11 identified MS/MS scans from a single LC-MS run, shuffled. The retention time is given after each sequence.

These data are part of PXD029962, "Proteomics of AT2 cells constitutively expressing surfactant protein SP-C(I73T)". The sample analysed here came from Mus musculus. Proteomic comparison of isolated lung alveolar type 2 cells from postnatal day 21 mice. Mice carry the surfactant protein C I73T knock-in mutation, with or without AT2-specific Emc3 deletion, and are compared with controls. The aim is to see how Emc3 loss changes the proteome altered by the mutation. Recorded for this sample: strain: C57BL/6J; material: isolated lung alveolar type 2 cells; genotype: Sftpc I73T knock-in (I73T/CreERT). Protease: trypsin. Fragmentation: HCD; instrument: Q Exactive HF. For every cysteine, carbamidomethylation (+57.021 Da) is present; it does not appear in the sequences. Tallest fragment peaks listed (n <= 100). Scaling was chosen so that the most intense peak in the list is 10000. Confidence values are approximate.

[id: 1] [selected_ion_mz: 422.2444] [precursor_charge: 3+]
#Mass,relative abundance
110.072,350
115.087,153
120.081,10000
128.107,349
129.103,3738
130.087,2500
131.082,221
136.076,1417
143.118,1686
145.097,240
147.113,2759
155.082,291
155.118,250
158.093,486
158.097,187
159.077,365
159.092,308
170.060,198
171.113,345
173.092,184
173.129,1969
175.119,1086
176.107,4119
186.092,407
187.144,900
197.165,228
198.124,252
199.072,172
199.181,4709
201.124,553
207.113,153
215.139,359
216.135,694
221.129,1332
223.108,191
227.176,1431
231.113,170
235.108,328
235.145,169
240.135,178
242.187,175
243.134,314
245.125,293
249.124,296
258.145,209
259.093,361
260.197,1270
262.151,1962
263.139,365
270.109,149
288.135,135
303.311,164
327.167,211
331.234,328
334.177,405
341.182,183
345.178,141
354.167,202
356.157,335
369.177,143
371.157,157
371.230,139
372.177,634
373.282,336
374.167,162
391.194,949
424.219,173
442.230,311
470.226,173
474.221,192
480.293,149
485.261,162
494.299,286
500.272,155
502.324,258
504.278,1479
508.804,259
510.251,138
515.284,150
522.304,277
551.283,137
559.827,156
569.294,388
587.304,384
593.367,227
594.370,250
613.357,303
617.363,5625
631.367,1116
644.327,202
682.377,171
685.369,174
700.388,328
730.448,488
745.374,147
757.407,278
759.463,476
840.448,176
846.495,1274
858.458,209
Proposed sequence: FTGLSKEELLK
Assignment confidence: high
Not ruled out: -
Matched peaks: 120.081 immonium F; 129.103 y1-H2O; 130.087 y1-NH3; 147.113 y1; 187.144 y3^2+; 221.129 a2; 231.113 b2-H2O; 240.135 internal-GLS-H2O; 242.187 y2-H2O; 249.124 b2; 258.145 internal-GLS; 260.197 y2; 288.135 b3-H2O; 327.167 internal-SKE-H2O; 345.178 internal-SKE; 354.167 internal-EEL-H2O; 371.230 y6-H2O^2+; 372.177 internal-EEL; 373.282 y3; 474.221 internal-SKEE; 480.293 y8^2+; 485.261 internal-EELL; 500.272 internal-KEEL; 502.324 y4; 508.804 y9^2+; 613.357 y5-H2O; 631.367 y5; 759.463 y6; 846.495 y7
Retention time: 65.0 min

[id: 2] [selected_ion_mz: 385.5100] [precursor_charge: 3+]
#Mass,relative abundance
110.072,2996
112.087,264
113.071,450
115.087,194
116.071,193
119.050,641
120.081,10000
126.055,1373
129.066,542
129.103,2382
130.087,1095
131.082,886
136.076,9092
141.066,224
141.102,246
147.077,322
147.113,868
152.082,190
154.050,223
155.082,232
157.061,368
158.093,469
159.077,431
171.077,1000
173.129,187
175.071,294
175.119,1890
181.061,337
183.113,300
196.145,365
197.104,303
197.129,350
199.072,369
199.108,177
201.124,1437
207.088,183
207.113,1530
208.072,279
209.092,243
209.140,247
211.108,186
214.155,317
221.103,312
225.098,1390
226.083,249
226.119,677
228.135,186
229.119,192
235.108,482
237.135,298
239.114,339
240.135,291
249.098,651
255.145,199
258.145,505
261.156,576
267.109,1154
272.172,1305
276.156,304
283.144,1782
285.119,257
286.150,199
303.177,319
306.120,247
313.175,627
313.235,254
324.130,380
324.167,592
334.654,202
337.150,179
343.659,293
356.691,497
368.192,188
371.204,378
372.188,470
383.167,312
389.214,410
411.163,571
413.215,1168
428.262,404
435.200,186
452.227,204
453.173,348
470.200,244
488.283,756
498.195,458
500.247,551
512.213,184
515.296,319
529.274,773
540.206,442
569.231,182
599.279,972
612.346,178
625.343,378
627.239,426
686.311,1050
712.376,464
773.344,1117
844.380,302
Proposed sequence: FYASSGEHEK
Assignment confidence: high
Not ruled out: -
Matched peaks: 110.072 immonium H; 120.081 immonium F; 129.103 y1-H2O; 130.087 y1-NH3; 131.082 internal-AS-CO; 136.076 immonium Y; 141.066 internal-AS-H2O; 147.077 internal-SS-CO; 147.113 y1; 157.061 internal-SS-H2O; 159.077 internal-AS; 175.071 internal-SS; 207.113 y3^2+; 235.108 internal-YA; 239.114 internal-EH-CO; 249.098 internal-EH-H2O; 258.145 y2-H2O; 267.109 internal-EH; 276.156 y2; 283.144 a2; 306.120 internal-GEH-H2O; 324.130 internal-GEH; 334.654 y6-H2O^2+; 343.659 y6^2+; 411.163 internal-SGEH; 413.215 y3; 453.173 internal-GEHE; 599.279 y5; 686.311 y6; 773.344 y7; 844.380 y8
Retention time: 10.9 min

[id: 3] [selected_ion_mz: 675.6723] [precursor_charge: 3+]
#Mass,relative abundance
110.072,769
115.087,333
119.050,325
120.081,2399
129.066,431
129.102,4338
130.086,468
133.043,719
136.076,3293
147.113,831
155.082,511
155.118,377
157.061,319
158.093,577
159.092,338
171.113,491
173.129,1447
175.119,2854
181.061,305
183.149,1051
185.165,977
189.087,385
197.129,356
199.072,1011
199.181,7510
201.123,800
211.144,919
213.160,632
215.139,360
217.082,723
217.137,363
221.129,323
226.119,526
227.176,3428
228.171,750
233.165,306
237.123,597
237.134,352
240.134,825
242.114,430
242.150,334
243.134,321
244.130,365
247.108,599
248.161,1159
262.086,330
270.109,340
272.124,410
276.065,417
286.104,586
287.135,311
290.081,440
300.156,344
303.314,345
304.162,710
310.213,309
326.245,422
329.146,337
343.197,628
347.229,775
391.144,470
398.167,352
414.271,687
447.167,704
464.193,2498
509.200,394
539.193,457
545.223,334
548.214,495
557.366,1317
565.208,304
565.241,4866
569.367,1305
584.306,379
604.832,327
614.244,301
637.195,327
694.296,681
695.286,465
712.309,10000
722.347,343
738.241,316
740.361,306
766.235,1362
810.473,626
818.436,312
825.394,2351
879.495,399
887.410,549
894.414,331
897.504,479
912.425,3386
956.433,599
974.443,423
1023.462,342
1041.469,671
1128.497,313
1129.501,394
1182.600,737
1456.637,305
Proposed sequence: IIVKDPGSSSESIFTCER
Assignment confidence: high
Not ruled out: -
Matched peaks: 120.081 immonium F; 133.043 immonium C(cam); 155.082 internal-PG; 158.093 y1-NH3; 173.129 internal-SI-CO; 175.119 y1; 185.165 internal-IV-CO; 189.087 internal-SE-CO; 199.072 internal-SE-H2O; 199.181 a2; 201.123 internal-SI; 213.160 internal-IV; 217.082 internal-SE; 227.176 b2; 228.171 internal-VK; 242.114 internal-PGS; 244.130 internal-KD; 262.086 internal-TC; 270.109 internal-DPG; 287.135 y2-NH3; 290.081 internal-CE; 304.162 y2; 326.245 b3; 329.146 internal-PGSS; 343.197 internal-VKD; 391.144 internal-SSSE; 447.167 y3-NH3; 464.193 y3; 545.223 internal-PGSSSE; 548.214 y4-NH3; 565.241 y4; 569.367 b5; 694.296 y5-H2O; 695.286 y5-NH3; 712.309 y5; 810.473 b8; 825.394 y6; 879.495 b9-H2O; 894.414 y7-H2O; 897.504 b9; 912.425 y7; 1023.462 y8-H2O; 1041.469 y8; 1128.497 y9; 1129.501 y9 13C; 1182.600 b12-H2O; 1456.637 y13
Retention time: 72.4 min

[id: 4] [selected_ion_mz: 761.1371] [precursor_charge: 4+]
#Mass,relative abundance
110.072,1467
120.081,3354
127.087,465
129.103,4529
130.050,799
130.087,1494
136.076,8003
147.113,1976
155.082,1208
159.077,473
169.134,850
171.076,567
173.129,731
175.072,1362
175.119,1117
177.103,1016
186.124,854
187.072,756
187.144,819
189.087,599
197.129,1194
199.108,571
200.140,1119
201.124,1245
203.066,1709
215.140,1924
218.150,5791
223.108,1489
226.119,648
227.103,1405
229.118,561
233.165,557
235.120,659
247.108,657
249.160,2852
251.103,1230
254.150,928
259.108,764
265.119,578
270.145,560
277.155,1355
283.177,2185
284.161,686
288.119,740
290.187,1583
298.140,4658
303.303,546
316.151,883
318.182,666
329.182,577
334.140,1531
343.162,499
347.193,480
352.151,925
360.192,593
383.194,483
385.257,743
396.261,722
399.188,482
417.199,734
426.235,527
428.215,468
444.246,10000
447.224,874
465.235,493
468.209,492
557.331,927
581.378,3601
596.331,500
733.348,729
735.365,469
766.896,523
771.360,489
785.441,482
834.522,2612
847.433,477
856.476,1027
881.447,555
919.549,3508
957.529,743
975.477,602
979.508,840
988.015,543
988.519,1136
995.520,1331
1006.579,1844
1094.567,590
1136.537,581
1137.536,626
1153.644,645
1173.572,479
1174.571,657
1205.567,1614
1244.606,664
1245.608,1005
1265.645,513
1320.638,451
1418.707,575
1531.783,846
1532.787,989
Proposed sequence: DSITSYLTGEPGKIEANGNHTAEVIPEAK
Assignment confidence: high
Not ruled out: -
Matched peaks: 110.072 immonium H; 129.103 y1-H2O; 130.087 y1-NH3; 136.076 immonium Y; 147.113 y1; 175.072 a2; 200.140 y2-H2O; 201.124 y2-NH3; 203.066 b2; 218.150 y2; 283.177 internal-PGK; 288.119 internal-TGE; 298.140 b3-H2O; 316.151 b3; 329.182 y3-H2O; 334.140 internal-TSY-H2O; 347.193 y3; 352.151 internal-TSY; 396.261 internal-PGKI; 399.188 b4-H2O; 417.199 b4; 426.235 y4-H2O; 428.215 internal-IEAN; 444.246 y4; 465.235 internal-ITSY; 557.331 y5; 785.441 y7; 856.476 y8; 957.529 y9; 979.508 y19-NH3^2+; 988.015 y19^2+; 988.519 y19^2+ 13C; 1265.645 y12
Retention time: 101.4 min

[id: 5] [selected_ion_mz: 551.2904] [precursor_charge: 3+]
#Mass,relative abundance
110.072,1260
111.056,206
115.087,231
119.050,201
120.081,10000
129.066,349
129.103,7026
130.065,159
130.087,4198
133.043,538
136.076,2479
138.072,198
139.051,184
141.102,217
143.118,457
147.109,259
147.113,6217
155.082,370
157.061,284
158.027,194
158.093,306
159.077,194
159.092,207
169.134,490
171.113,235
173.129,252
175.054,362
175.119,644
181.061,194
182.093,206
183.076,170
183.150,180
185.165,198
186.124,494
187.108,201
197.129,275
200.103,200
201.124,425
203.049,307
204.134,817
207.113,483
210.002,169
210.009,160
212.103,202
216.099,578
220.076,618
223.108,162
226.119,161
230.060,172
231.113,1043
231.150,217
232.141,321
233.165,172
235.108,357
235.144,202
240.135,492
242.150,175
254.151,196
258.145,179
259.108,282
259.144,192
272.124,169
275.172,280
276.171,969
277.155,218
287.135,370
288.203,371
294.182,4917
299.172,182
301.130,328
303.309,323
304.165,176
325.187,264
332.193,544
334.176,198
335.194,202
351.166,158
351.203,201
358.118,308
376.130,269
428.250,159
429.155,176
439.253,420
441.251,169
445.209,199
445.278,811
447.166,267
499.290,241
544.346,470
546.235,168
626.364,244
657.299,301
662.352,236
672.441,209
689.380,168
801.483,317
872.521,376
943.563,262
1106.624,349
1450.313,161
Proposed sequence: CSQAVYAAEKVIGAGK
Assignment confidence: high
Not ruled out: -
Matched peaks: 129.103 y1-H2O; 130.087 y1-NH3; 133.043 a1; 136.076 immonium Y; 147.113 y1; 186.124 y2-H2O; 187.108 y2-NH3; 204.134 y2; 220.076 a2; 230.060 b2-H2O; 242.150 internal-IGA; 258.145 y3-NH3; 272.124 internal-AAE; 275.172 y3; 287.135 internal-SQA; 299.172 internal-QAV; 332.193 y4; 334.176 internal-AVY; 358.118 b3-H2O; 376.130 b3; 428.250 y5-NH3; 429.155 b4-H2O; 445.278 y5; 447.166 b4; 544.346 y6; 546.235 b5; 672.441 y7; 801.483 y8; 872.521 y9; 943.563 y10; 1106.624 y11
Retention time: 73.7 min

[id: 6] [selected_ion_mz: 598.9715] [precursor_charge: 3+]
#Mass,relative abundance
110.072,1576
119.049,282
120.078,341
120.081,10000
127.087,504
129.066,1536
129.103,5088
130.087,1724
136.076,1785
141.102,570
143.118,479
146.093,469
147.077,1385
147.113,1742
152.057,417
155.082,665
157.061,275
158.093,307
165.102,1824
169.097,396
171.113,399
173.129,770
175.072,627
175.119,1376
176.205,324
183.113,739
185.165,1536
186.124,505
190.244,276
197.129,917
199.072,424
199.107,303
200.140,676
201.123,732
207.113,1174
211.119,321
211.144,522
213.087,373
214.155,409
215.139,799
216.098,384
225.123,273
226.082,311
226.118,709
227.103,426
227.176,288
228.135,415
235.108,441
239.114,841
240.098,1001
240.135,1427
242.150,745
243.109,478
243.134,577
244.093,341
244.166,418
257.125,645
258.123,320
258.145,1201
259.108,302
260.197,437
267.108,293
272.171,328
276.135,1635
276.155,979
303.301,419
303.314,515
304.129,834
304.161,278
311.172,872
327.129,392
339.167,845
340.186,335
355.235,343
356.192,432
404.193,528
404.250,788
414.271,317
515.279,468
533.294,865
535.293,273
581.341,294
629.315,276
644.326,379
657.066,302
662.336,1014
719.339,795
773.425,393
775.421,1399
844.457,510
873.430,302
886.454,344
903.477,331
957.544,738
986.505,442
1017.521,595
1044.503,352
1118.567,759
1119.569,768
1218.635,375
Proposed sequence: SSFQQVTNQLEEKEK
Assignment confidence: high
Not ruled out: -
Matched peaks: 120.081 immonium F; 129.103 y1-H2O; 130.087 y1-NH3; 147.077 a2; 147.113 y1; 157.061 b2-H2O; 175.072 b2; 258.145 y2-H2O; 276.155 y2; 304.129 b3-H2O; 356.192 internal-QQV; 404.193 internal-FQQ; 404.250 y3; 515.279 y4-H2O; 533.294 y4; 644.326 y5-H2O; 662.336 y5; 775.421 y6; 886.454 y7-NH3; 903.477 y7; 1017.521 y8; 1118.567 y9; 1119.569 y9 13C
Retention time: 63.5 min

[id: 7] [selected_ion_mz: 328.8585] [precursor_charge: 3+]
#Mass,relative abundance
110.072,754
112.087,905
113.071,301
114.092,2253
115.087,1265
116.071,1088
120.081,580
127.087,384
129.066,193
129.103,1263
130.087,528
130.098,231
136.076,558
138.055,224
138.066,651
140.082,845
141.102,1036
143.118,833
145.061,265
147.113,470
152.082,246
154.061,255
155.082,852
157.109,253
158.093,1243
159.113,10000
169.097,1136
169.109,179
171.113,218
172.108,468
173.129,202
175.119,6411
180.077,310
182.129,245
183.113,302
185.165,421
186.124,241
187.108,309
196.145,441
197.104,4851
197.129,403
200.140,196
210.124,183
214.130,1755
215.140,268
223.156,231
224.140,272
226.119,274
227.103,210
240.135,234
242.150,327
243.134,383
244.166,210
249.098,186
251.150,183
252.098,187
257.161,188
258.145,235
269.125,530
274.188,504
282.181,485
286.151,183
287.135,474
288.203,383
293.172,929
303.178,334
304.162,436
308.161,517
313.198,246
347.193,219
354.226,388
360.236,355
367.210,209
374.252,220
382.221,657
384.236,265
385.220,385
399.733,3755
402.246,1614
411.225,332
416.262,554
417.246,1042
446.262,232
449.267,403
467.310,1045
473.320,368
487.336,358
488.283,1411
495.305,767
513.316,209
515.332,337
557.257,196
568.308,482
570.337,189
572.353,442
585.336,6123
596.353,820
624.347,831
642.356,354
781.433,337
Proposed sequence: SVGRPALER
Assignment confidence: high
Not ruled out: -
Matched peaks: 112.087 immonium R-NH3; 157.109 y1-H2O; 158.093 y1-NH3; 159.113 a2; 169.097 b2-H2O; 175.119 y1; 187.108 b2; 214.130 internal-GR; 215.140 internal-LE-CO; 226.119 b3-H2O; 243.134 internal-LE; 282.181 internal-PAL; 286.151 y2-H2O; 287.135 y2-NH3; 293.172 y5^2+; 304.162 y2; 313.198 internal-VGR; 382.221 b4-H2O; 399.733 y7^2+; 411.225 internal-PALE; 417.246 y3; 449.267 y8^2+; 488.283 y4; 568.308 y5-NH3; 585.336 y5; 781.433 y7-NH3
Retention time: 16.2 min

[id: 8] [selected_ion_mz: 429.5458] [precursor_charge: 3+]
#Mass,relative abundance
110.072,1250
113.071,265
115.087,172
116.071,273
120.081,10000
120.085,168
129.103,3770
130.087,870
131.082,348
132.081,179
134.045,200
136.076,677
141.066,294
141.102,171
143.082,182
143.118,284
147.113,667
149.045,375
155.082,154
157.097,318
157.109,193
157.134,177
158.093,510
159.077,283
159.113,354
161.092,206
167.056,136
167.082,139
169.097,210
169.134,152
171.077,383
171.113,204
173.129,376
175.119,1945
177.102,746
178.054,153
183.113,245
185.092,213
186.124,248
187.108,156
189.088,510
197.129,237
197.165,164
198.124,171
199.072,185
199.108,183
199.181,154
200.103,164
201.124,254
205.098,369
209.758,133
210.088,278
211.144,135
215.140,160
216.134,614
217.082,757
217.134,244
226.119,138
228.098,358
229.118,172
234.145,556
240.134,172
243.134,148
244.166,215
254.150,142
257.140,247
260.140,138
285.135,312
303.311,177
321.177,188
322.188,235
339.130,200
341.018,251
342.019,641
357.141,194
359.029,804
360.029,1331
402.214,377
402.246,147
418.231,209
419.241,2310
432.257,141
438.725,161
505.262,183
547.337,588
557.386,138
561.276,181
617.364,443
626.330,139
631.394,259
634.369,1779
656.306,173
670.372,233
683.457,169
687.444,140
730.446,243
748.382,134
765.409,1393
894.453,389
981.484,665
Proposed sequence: FGTSEMSKPFR
Assignment confidence: high
Not ruled out: -
Matched peaks: 120.081 immonium F; 131.082 internal-GT-CO; 141.066 internal-GT-H2O; 157.109 y1-H2O; 158.093 y1-NH3; 159.077 internal-GT; 161.092 internal-TS-CO; 171.077 internal-TS-H2O; 175.119 y1; 177.102 a2; 189.088 internal-TS; 198.124 internal-SK-H2O; 199.072 internal-SE-H2O; 205.098 b2; 216.134 internal-SK; 217.082 internal-SE; 322.188 y2; 402.214 y3-NH3; 419.241 y3; 438.725 y7-H2O^2+; 547.337 y4; 561.276 y10-H2O^2+; 634.369 y5; 748.382 y6-NH3; 765.409 y6; 894.453 y7; 981.484 y8
Retention time: 50.3 min

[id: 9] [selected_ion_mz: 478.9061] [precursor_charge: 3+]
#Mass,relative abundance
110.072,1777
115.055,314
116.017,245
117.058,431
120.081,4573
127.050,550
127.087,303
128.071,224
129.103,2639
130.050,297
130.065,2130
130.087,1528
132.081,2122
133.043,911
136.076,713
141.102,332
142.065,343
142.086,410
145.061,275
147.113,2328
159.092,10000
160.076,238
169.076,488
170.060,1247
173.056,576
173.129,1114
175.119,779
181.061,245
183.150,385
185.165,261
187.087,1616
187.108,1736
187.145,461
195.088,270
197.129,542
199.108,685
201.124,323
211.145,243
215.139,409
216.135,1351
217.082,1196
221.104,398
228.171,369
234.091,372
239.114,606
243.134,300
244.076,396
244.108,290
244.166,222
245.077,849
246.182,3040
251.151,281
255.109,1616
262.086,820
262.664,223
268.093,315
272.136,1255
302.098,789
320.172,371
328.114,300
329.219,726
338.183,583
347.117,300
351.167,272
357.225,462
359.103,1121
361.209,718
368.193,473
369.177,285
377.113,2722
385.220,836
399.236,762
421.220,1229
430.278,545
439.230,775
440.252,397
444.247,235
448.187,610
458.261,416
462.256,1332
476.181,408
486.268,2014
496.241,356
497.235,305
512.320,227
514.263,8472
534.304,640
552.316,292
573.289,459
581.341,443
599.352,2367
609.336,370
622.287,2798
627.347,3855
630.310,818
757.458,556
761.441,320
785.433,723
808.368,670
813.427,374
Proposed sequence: DRLELWCTDVK
Assignment confidence: high
Not ruled out: -
Matched peaks: 129.103 y1-H2O; 130.087 y1-NH3; 133.043 immonium C(cam); 147.113 y1; 159.092 immonium W; 215.139 internal-LE-CO; 217.082 internal-TD; 228.171 y2-H2O; 234.091 internal-CT-CO; 243.134 internal-LE; 244.076 internal-CT-H2O; 246.182 y2; 255.109 b2-NH3; 262.086 internal-CT; 272.136 b2; 347.117 internal-WC; 357.225 a3; 359.103 internal-CTD-H2O; 361.209 y3; 368.193 b3-NH3; 377.113 internal-CTD; 385.220 b3; 399.236 internal-RLE; 444.247 y4-H2O; 462.256 y4; 476.181 internal-CTDV; 486.268 a4; 497.235 b4-NH3; 512.320 internal-RLEL; 514.263 b4; 573.289 y9-H2O^2+; 599.352 a5; 609.336 b5-H2O; 622.287 y5; 627.347 b5; 785.433 a6; 808.368 y6; 813.427 b6
Retention time: 80.9 min

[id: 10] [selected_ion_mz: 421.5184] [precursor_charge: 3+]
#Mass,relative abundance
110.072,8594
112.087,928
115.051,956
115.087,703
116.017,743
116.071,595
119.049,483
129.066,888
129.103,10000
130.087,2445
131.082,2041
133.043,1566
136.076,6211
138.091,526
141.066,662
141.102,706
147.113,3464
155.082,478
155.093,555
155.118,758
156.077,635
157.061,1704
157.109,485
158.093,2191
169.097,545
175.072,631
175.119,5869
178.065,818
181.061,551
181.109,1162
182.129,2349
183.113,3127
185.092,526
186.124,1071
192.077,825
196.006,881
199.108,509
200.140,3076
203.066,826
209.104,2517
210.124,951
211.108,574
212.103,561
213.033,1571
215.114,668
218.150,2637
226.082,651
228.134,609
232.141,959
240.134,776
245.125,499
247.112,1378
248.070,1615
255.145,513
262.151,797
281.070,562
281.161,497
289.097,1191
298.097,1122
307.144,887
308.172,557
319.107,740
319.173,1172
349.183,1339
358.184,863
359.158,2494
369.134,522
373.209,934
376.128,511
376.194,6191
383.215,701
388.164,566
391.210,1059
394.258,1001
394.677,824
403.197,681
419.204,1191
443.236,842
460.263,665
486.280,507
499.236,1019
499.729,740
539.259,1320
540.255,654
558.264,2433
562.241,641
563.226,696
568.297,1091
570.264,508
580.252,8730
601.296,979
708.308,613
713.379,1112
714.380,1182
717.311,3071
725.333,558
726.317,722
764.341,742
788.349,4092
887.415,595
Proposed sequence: SCQVAHCASSR
Assignment confidence: high
Not ruled out: -
Matched peaks: 110.072 immonium H; 112.087 immonium R-NH3; 133.043 immonium C(cam); 157.109 y1-H2O; 158.093 y1-NH3; 175.119 y1; 245.125 y2-NH3; 248.070 b2; 262.151 y2; 308.172 internal-VAH; 319.107 internal-CAS; 349.183 y3; 359.158 y6^2+; 369.134 internal-AHC; 376.128 b3; 388.164 internal-CQV; 394.677 y7^2+; 403.197 y4-NH3; 499.236 y9-H2O^2+; 499.729 y9-NH3^2+; 562.241 y5-H2O; 563.226 y5-NH3; 580.252 y5; 717.311 y6; 788.349 y7; 887.415 y8
Retention time: 8.0 min

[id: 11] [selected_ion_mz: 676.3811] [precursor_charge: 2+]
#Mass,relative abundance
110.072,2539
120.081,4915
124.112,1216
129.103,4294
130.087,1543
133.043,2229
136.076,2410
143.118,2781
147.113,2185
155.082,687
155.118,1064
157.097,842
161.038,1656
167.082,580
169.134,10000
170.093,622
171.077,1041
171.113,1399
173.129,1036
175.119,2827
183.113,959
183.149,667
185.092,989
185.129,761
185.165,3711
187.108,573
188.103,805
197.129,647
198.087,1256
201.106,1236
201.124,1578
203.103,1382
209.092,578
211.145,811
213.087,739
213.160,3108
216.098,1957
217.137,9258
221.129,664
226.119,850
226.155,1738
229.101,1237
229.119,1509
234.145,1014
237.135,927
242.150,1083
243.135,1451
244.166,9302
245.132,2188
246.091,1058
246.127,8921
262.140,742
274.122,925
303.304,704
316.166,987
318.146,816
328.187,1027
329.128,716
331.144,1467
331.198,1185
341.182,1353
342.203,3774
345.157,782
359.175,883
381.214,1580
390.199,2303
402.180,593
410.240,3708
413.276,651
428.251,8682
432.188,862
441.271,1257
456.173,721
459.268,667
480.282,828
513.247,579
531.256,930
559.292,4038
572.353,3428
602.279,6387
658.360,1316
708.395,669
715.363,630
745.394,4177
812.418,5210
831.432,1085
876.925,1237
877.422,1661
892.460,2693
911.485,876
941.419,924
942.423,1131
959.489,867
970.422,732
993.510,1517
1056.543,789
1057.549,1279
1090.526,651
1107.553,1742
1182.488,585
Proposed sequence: VLEVVPLPDGGEK
Assignment confidence: high
Not ruled out: -
Matched peaks: 129.103 y1-H2O; 130.087 y1-NH3; 147.113 y1; 185.165 a2; 213.160 b2; 342.203 b3; 390.199 y4; 413.276 a4; 441.271 b4; 602.279 y6; 715.363 y7; 812.418 y8; 911.485 y9
Likely co-fragmented peptide: IMNTFSVMPSPK (2+), giving 244.166 y2; 245.132 b2; 331.198 y3; 359.175 b3; 428.251 y4; 559.292 y5; 658.360 y6; 745.394 y7; 892.460 y8; 993.510 y9; 1107.553 y10
Retention time: 88.5 min